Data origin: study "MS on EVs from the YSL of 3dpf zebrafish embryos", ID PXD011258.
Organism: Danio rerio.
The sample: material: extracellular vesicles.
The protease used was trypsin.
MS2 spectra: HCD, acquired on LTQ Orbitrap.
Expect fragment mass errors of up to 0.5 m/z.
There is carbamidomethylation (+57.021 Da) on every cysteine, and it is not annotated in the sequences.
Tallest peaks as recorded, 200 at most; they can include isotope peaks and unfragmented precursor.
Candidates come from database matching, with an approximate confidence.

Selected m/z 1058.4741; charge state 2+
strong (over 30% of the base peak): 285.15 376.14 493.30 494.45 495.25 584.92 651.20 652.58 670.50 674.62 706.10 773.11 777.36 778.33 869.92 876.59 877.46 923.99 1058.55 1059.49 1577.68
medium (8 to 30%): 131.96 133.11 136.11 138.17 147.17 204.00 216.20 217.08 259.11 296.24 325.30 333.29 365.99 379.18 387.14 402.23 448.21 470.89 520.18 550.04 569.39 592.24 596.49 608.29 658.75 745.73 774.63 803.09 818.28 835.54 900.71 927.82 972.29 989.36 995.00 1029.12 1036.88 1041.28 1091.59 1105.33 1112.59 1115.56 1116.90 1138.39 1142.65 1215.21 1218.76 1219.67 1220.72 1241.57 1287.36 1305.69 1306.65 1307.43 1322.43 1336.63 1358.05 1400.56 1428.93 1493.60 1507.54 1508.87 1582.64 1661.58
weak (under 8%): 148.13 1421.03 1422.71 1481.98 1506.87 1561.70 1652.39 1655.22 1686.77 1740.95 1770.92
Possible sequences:
1. TNCYASNSQTLVANVCEGK, 99%
Modified residues: only the fixed ones
Chemical formula: C85H138N26O33S2
Theoretical neutral mass: 2114.9361 Da
Share of listed intensity explained: 27%
Backbone bonds with an ion: 13 of 18
Protein match: L-rhamnose-binding lectin CSL3 (si:dkeyp-46h3.6, A3KQ75)
Protein's organism: Danio rerio
Neutral mass: 2114.934 Da
Order not shown by the fragments: T1-N2, A5-N7, Q9-T10, N14-V15
Annotated peaks: 136.11 [Y immonium]; 147.17 [y1+]; 204.00 [y2+]; 216.20 [b2+]; 333.29 [y3+]; 376.14 [b3+]; 493.30 [y4+]; 592.24 [y5+ or b5-H2O+]; 706.10 [y6+]; 777.36 [y7+]; 778.33 [y7+ isotope]; 876.59 [y8+]; 989.36 [y9+]; 1218.76 [y11+]; 1305.69 [y12+]; 1306.65 [y12+ isotope]; 1322.43 [b12-NH3+]; 1507.54 [b14-NH3+]; 1577.68 [y15+]; 1740.95 [y16+]